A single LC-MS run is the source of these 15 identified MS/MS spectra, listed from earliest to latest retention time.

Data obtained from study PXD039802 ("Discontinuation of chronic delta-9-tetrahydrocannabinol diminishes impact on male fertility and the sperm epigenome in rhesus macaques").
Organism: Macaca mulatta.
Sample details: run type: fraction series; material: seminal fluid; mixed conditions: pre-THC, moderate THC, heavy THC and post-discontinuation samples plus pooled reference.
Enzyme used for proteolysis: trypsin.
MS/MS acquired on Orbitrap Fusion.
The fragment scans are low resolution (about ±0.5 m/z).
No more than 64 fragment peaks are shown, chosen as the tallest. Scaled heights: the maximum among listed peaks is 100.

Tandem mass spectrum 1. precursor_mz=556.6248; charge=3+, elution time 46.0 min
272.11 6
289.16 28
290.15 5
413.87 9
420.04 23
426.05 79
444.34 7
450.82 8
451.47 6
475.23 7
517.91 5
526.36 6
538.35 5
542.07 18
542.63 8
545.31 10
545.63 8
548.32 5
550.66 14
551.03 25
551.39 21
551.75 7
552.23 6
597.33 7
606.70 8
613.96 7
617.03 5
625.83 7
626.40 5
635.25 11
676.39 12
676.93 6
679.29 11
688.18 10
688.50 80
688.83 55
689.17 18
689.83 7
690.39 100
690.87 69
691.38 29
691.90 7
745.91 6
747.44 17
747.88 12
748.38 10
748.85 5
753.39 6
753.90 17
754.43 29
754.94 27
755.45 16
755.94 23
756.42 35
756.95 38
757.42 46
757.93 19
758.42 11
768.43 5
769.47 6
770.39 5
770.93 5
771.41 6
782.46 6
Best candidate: [+304.2071]-RLPNTFC[+57.0215]GENR 0.98
Elemental formula: C64[13C]7H115N21[15N]2O21S
Protein's organism: Macaca mulatta
Identified fragments:
y2+	289.16
y4+	475.23
y5+	635.25
y6+	782.46
b7++	597.33
b8++	625.83
b9++	690.39
b10++	747.44
b4-NH3+	768.43
p-H2O+++	550.66

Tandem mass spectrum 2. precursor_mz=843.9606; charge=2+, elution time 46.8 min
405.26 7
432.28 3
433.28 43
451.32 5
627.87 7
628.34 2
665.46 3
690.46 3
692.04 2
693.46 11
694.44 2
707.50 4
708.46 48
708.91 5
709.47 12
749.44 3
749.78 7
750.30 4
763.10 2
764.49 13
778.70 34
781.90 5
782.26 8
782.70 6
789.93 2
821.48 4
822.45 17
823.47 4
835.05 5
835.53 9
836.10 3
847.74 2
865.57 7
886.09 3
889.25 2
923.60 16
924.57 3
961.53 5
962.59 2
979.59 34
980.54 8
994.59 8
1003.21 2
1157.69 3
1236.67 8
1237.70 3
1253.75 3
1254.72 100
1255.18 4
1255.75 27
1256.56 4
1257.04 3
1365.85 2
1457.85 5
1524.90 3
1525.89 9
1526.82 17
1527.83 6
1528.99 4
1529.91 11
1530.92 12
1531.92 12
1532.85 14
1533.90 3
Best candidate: [+304.2071]-QPYATNPC[+57.0215]K[+304.2071] 0.99
Elemental formula: C62[13C]14H121N15[15N]4O21S
Identified fragments:
y1+	451.32
y3+	708.46
y4+	822.45
y5+	923.60
y6+	994.59
y7+	1157.69
y8+	1254.72
y8++	627.87
b1+	433.28
b3+	693.46
b4+	764.49
b5+	865.57
b6+	979.59
y3-H2O+	690.46
b6-H2O+	961.53
a1+	405.26
a3+	665.46
p-H2O++	835.05
b3+ isotope	694.44
y4+ isotope	823.47
y5+ isotope	924.57
b6+ isotope	980.54

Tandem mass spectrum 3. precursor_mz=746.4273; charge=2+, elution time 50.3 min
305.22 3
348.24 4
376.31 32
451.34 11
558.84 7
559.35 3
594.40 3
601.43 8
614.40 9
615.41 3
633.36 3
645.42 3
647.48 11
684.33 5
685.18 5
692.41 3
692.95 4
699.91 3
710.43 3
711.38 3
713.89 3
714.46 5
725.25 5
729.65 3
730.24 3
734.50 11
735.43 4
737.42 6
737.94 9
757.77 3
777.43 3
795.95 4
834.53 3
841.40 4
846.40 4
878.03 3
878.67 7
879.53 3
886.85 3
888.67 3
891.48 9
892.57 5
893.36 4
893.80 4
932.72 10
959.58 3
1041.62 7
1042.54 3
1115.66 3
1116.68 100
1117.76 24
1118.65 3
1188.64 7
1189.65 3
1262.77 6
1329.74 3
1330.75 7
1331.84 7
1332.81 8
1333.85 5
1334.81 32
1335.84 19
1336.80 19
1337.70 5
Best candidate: [+304.2071]-APQGGYYK[+304.2071] 0.99
Elemental formula: C57[13C]14H108N12[15N]4O18
Identified fragments:
y1+	451.34
y2+	614.40
y3+	777.43
y4+	834.53
y5+	891.48
y7+	1116.68
y7++	558.84
b1+	376.31
b3+	601.43
b6+	878.67
b7+	1041.62
a1+	348.24
y2+ isotope	615.41
b6+ isotope	879.53
y5+ isotope	892.57
b7+ isotope	1042.54
y7+ isotope	1117.76

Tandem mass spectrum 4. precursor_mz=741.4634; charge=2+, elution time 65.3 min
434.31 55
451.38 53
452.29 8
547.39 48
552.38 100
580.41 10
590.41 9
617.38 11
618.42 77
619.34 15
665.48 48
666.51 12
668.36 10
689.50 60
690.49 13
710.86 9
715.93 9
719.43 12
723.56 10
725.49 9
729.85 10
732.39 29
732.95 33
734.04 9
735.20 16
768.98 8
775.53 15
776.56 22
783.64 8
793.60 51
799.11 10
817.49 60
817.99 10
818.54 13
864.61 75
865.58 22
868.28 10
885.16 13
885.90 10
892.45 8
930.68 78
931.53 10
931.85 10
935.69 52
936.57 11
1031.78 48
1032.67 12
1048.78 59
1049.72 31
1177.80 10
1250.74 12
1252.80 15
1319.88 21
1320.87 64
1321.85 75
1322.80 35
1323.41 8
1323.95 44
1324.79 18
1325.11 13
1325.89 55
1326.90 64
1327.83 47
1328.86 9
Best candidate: [+304.2071]-ELAAQITK[+304.2071] 0.99
Elemental formula: C54[13C]14H118N12[15N]4O19
Identified fragments:
y1+	451.38
y2+	552.38
y3+	665.48
y4+	793.60
y5+	864.61
y6+	935.69
y7+	1048.78
b1+	434.31
b2+	547.39
b3+	618.42
b4+	689.50
b5+	817.49
b6+	930.68
y4-H2O+	775.53
y4-NH3+	776.56
a3+	590.41
p-H2O++	732.39
y1+ isotope	452.29
b3+ isotope	619.34
y3+ isotope	666.51
b4+ isotope	690.49
y5+ isotope	865.58
b6+ isotope	931.53
y6+ isotope	936.57
y7+ isotope	1049.72

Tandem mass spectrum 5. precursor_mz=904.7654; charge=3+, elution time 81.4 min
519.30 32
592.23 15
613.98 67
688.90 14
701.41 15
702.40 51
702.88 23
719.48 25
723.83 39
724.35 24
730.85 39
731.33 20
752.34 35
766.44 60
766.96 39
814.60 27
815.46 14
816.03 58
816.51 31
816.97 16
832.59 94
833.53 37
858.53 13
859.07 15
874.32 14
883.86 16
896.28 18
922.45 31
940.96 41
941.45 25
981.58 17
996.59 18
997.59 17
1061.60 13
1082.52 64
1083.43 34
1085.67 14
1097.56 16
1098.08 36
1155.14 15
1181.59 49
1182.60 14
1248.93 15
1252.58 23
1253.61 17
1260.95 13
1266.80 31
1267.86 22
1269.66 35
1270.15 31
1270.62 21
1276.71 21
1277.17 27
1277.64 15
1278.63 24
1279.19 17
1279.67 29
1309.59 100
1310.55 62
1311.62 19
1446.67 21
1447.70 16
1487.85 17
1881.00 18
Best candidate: [+304.2071]-VDVTLPSSYHGAVC[+57.0215]GLC[+57.0215]GNMDR 0.99
Elemental formula: C107[13C]7H183N31[15N]2O37S3
Protein's organism: Macaca mulatta
Identified fragments:
y5+	592.23
y6+	752.34
y8+	922.45
y9+	1082.52
y10+	1181.59
y11+	1252.58
y12+	1309.59
y13+	1446.67
y13++	723.83
y17++	940.96
y20++	1097.56
y21++	1155.14
b2+	519.30
b4+	719.48
b5+	832.59
b9+	1266.80
b10++	702.40
b11++	730.85
b12++	766.44
b13++	816.03
b14++	896.28
b21++	1269.66
b4-H2O+	701.41
b5-H2O+	814.60
b8-H2O+	1085.67
b5-H2O+ isotope	815.46
b5+ isotope	833.53
y9+ isotope	1083.43
y10+ isotope	1182.60
y11+ isotope	1253.61
b9+ isotope	1267.86
y12+ isotope	1310.55
y13+ isotope	1447.70

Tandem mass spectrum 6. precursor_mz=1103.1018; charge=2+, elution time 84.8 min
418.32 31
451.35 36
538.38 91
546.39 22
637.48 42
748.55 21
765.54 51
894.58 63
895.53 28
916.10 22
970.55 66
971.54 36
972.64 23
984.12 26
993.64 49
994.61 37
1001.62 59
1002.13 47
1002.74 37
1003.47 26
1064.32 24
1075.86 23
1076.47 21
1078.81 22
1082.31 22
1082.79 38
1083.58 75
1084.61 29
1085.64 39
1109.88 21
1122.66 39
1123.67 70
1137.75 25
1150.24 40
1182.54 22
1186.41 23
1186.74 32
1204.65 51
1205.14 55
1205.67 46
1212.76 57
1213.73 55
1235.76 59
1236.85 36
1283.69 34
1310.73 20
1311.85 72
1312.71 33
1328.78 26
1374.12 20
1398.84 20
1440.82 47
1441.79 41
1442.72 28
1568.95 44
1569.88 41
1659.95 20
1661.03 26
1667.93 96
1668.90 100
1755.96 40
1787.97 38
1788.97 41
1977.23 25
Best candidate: [+304.2071]-LQC[+57.0215]TYIEVEQVSK[+304.2071] 0.99
Elemental formula: C85[13C]14H163N19[15N]4O30S
Protein's organism: Macaca mulatta
Identified fragments:
y1+	451.35
y2+	538.38
y3+	637.48
y4+	765.54
y5+	894.58
y6+	993.64
y7+	1122.66
y8+	1235.76
y9+	1398.84
y11+	1659.95
y12+	1787.97
b1+	418.32
b2+	546.39
b5+	970.55
b6+	1083.58
b7+	1212.76
b8+	1311.85
b9+	1440.82
b10+	1568.95
b11+	1667.93
y4-NH3+	748.55
y5+ isotope	895.53
b5+ isotope	971.54
y6+ isotope	994.61
b6+ isotope	1084.61
b7+ isotope	1213.73
y8+ isotope	1236.85
b8+ isotope	1312.71
b9+ isotope	1441.79
b10+ isotope	1569.88
b11+ isotope	1668.90
y12+ isotope	1788.97

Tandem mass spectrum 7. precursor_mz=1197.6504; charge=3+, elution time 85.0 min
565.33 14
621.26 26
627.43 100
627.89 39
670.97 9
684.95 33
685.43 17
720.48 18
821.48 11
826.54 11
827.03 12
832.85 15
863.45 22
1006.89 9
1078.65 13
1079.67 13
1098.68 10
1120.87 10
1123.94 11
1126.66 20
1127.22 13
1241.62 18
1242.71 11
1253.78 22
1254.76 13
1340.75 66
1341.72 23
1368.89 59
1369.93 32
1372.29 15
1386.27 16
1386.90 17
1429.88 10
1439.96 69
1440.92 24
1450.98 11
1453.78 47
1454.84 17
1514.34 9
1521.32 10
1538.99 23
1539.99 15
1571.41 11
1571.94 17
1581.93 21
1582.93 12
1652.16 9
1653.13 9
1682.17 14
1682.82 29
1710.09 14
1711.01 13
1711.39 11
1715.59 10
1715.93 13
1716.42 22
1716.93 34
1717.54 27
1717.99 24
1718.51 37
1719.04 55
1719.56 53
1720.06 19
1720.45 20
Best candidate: [+304.2071]-TQGGSQTNYVLQTEELVANK[+304.2071]QQNK[+304.2071] 0.90
Elemental formula: C136[13C]21H259N37[15N]6O51
Identified fragments:
y2+	565.33
y4+	821.48
y5+	1253.78
y5++	627.43
b6+	863.45
b8+	1078.65
b9+	1241.62
b10+	1340.75
b11+	1453.78
b12+	1581.93
b13+	1682.82
y12+++ or b10++	670.97
b9+ isotope	1242.71
y5+ isotope	1254.76
b10+ isotope	1341.72
b11+ isotope	1454.84
b12+ isotope	1582.93

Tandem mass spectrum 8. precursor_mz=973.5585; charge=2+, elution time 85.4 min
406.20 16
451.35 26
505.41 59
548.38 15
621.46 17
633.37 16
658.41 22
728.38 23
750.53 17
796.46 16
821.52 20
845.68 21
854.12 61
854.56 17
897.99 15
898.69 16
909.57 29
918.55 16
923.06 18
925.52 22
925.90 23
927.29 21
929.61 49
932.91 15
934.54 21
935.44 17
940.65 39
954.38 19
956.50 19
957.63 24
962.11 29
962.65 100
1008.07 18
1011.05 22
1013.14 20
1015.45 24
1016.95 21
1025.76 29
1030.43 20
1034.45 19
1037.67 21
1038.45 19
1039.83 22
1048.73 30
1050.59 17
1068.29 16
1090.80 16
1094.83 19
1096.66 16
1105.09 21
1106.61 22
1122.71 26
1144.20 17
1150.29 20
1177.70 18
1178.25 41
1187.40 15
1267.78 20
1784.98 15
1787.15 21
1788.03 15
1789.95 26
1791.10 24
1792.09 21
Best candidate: [+304.2071]-TNLYISEAEGLK[+304.2071] 0.90
Elemental formula: C75[13C]14H146N16[15N]4O27
Identified fragments:
y1+	451.35
y3+	621.46
y4+	750.53
y5+	821.52
y7+	1037.67
b1+	406.20
b3+	633.37
b4+	796.46
b5+	909.57

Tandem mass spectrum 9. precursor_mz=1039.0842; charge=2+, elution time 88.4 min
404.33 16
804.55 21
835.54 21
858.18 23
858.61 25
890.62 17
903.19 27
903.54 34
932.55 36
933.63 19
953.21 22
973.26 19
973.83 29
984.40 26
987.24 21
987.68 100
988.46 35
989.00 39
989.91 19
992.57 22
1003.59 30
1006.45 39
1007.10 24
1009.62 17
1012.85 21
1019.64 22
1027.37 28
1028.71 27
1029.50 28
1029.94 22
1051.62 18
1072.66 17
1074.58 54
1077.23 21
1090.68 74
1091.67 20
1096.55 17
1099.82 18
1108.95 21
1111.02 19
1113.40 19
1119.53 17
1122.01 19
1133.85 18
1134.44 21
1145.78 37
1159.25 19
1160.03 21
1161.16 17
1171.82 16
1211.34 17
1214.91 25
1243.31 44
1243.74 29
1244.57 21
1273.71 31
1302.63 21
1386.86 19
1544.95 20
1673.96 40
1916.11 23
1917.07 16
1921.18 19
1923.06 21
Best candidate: [+304.2071]-VEGTLQASPPGYLTALR 0.99
Elemental formula: C87[13C]7H154N22[15N]2O28
Identified fragments:
y8+	890.62
y9+	987.68
y10+	1074.58
y11+	1145.78
y12+	1273.71
y13+	1386.86
y15+	1544.95
y16+	1673.96
b1+	404.33
b5+	804.55
b6+	932.55
b7+	1003.59
b8+	1090.68
b8-H2O+	1072.66
b6+ isotope	933.63
b8+ isotope	1091.67

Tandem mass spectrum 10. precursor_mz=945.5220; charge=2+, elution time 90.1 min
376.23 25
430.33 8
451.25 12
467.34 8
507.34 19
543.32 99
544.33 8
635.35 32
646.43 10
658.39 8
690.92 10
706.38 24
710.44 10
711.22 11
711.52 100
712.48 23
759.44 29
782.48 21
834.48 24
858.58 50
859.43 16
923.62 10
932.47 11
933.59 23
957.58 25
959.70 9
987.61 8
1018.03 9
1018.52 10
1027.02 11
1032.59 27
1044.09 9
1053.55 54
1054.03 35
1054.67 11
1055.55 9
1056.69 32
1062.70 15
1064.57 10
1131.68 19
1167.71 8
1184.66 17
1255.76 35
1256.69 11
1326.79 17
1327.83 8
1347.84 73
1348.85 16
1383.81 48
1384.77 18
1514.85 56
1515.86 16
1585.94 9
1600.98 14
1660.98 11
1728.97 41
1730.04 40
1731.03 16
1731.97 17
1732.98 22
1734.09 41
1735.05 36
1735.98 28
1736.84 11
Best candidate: [+304.2071]-AMGAAQVVVTDLSAPR 0.99
Elemental formula: C75[13C]7H141N21[15N]2O25S
Protein's organism: Macaca mulatta
Identified fragments:
y4+	430.33
y5+	543.32
y6+	658.39
y7+	759.44
y8+	858.58
y9+	957.58
y10+	1056.69
y11+	1184.66
y12+	1255.76
y13+	1326.79
y14+	1383.81
y15+	1514.85
b1+	376.23
b2+	507.34
b4+	635.35
b5+	706.38
b6+	834.48
b7+	933.59
b8+	1032.59
b9+	1131.68
b11+	1347.84
y11-NH3+	1167.71
b14-H2O+	1600.98
y5+ isotope	544.33
y8+ isotope	859.43
y12+ isotope	1256.69
y13+ isotope	1327.83
b11+ isotope	1348.85
y14+ isotope	1384.77
y15+ isotope	1515.86

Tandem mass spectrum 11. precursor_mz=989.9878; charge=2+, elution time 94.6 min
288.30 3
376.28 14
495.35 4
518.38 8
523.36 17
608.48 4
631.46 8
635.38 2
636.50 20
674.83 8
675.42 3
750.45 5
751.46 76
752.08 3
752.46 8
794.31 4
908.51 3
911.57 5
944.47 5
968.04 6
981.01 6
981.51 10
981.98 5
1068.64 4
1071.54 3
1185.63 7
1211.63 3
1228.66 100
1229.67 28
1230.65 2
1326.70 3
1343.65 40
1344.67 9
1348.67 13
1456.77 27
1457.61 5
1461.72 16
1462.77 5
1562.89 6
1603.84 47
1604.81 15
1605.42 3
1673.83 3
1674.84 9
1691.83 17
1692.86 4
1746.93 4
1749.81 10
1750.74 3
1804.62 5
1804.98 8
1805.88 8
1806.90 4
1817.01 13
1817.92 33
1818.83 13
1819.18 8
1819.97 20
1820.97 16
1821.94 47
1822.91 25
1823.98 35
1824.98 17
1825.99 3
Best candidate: [+304.2071]-AFLDC[+57.0215]C[+57.0215]NYITELR 0.99
Elemental formula: C80[13C]7H136N20[15N]2O26S2
Identified fragments:
y2+	288.30
y4+	518.38
y5+	631.46
y7+	908.51
y8+	1068.64
y9+	1228.66
y10+	1343.65
y11+	1456.77
y12+	1603.84
b1+	376.28
b2+	523.36
b3+	636.50
b4+	751.46
b5+	911.57
b6+	1071.54
b7+	1185.63
b8+	1348.67
b9+	1461.72
b10+	1562.89
b11+	1691.83
b12+	1804.98
y9-NH3+	1211.63
y10-NH3+	1326.70
b11-H2O+	1673.83
b11-NH3+	1674.84
a2+	495.35
a3+	608.48
p-H2O++	981.01
y9+ isotope	1229.67
y10+ isotope	1344.67
y11+ isotope	1457.61
b9+ isotope	1462.77
y12+ isotope	1604.81
b11+ isotope	1692.86
b12+ isotope	1805.88

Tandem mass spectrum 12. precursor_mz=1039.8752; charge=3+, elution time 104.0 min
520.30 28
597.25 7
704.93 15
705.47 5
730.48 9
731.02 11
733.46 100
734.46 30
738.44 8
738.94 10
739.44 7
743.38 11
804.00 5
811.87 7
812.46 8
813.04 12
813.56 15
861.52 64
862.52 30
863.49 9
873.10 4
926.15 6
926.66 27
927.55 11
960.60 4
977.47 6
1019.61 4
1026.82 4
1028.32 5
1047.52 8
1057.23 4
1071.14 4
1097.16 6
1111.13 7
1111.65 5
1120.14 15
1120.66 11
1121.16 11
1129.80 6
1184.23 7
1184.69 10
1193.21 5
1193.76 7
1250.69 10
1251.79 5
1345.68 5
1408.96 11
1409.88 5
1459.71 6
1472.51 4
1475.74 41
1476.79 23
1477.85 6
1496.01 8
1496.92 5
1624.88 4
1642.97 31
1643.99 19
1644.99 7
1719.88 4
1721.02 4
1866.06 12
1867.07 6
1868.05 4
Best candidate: [+304.2071]-SGAPPVINPLGTSFPDDTSVQPSFQVR 0.90
Elemental formula: C133[13C]7H218N34[15N]2O44
Identified fragments:
y6+	733.46
y7+	861.52
y8+	960.60
y9+	1047.52
y13+	1475.74
y13++	738.44
y14++	811.87
b3+	520.30
b6+	813.56
b7+	926.66
b10+	1250.69
b12+	1408.96
b12++	704.93
b13+	1496.01
b14+	1642.97
b21++	1193.21
b26++	1472.51
b14-H2O+	1624.88
b14-H2O++	813.04
b20-H2O++	1120.14
b21-H2O++	1184.23
y6+ isotope	734.46
y7+ isotope	862.52
b7+ isotope	927.55
b10+ isotope	1251.79
b12+ isotope	1409.88
y13+ isotope	1476.79
b13+ isotope	1496.92
b14+ isotope	1643.99

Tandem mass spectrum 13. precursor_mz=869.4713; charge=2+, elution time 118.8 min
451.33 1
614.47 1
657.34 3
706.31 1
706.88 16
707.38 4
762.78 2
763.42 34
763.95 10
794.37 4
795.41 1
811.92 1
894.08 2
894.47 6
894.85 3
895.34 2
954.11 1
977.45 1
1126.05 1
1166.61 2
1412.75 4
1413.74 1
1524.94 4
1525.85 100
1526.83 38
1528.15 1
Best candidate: [+304.2071]-SFLNEDGVFVIPP 0.90
Elemental formula: C76[13C]7H125N15[15N]2O23
Identified fragments:
b8+	1166.61
b10+	1412.75
b10++	706.88
b11+	1525.85
b10+ isotope	1413.74
b11+ isotope	1526.83

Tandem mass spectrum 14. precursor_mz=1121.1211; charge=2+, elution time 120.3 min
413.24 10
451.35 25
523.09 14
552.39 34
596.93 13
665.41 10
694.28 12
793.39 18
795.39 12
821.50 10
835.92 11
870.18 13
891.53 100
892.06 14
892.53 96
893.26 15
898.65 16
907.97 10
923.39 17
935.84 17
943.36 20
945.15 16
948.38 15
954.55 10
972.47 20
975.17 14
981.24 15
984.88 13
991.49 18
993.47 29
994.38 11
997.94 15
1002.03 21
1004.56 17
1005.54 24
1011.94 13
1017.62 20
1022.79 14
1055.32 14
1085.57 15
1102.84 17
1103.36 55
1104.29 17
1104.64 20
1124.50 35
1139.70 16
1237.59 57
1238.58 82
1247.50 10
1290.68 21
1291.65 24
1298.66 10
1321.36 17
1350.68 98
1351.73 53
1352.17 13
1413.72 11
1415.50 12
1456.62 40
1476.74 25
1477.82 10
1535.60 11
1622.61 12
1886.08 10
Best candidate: [+304.2071]-MEEVEAMLLPETLK[+304.2071] 0.99
Elemental formula: C87[13C]14H171N17[15N]4O30S2
Identified fragments:
y1+	451.35
y3+	665.41
y5+	891.53
y6+	1004.56
b3+	694.28
b4+	793.39
b6+	993.47
b7+	1124.50
b8+	1237.59
b9+	1350.68
b6+ isotope	994.38
b9+ isotope	1351.73

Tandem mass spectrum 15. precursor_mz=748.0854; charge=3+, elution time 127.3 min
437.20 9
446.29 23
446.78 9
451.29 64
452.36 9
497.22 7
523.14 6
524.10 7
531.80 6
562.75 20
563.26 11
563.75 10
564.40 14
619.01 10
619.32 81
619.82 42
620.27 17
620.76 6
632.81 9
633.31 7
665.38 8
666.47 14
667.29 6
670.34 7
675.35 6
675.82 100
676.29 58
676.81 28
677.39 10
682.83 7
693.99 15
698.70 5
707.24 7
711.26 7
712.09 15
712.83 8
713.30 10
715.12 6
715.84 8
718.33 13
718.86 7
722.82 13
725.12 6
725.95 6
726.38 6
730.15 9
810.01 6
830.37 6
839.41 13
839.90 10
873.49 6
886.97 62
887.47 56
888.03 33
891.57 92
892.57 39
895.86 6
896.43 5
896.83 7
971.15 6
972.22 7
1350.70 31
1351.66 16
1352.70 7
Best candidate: [+304.2071]-MEEVEAMLLPETLK[+304.2071] isolated at M+1 0.90
Elemental formula: C87[13C]14H171N17[15N]4O30S2
Identified fragments:
y1+	451.29
y2+	564.40
y3+	665.38
y5+	891.57
y5++	446.29
y10++	725.12
b7++	562.75
b8++	619.32
b9+	1350.70
b9++	675.82
b12++	839.90
b13++	895.86
y5-H2O+	873.49
b13-H2O++	886.97
y1+ isotope	452.36
y5+ isotope	892.57
b9+ isotope	1351.66